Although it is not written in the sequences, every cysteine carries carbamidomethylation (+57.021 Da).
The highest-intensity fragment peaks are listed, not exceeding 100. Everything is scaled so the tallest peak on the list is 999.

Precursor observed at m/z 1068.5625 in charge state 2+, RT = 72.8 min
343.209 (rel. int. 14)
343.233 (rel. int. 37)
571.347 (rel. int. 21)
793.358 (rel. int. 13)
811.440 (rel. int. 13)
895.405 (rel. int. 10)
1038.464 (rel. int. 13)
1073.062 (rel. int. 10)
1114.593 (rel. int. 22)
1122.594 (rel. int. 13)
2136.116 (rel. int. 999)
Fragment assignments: [(343.233, "y3+"), (571.347, "y5+"), (1114.593, "y10+"), (811.440, "y15++"), (2136.116, "p+")]
Peptide candidates:
1. GEASAVGTIHVVESIDDIPVK - 0.60
2. something unlisted - 0.40

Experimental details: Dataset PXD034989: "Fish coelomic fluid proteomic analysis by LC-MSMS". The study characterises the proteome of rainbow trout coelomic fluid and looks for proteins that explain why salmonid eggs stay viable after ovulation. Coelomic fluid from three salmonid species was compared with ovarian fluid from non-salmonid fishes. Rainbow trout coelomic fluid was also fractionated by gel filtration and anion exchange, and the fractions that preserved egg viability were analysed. enzyme=trypsin. The mass spectrometer used for acquisition was timsTOF Pro.